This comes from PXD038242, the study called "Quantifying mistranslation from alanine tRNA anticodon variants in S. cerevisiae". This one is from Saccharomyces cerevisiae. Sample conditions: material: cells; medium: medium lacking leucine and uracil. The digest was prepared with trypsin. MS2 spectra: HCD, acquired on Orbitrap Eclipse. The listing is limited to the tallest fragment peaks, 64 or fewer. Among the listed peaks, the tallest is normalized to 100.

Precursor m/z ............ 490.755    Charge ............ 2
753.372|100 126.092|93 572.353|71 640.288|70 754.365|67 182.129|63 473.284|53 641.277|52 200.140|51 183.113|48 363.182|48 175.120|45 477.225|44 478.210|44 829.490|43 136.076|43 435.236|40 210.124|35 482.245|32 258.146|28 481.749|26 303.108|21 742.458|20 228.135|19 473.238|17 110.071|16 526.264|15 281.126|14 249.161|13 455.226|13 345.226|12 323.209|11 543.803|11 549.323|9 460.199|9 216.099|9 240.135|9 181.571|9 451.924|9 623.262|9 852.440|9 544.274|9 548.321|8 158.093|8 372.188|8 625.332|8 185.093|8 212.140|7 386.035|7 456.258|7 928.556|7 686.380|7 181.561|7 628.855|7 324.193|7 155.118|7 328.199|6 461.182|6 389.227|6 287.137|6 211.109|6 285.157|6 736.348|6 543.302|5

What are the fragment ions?
y1 (175.120), y3 (363.182), y4 (477.225), y5 (640.288), y6 (753.372), y7 (852.440), b2 (228.135), y1-NH3 (158.093), y4-NH3 (460.199), y5-NH3 (623.262), y6-NH3 (736.348), b2-H2O (210.124), b2-NH3 (211.109), b3-H2O (323.209), b3-NH3 (324.193), a2 (200.140), prec-H2O++ (481.749), prec-NH3++ (482.245), imm(Y) (136.076)

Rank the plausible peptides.
QVLYNGMR 99%

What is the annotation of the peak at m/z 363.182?
Ion y3 is the peak at m/z 363.182: the last 3 residues (GMR), charge 1+.

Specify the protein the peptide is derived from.
Arginine--tRNA ligase, cytoplasmic (YDR341C, Q05506), residues 590 to 597.

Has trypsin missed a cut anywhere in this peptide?
There are none.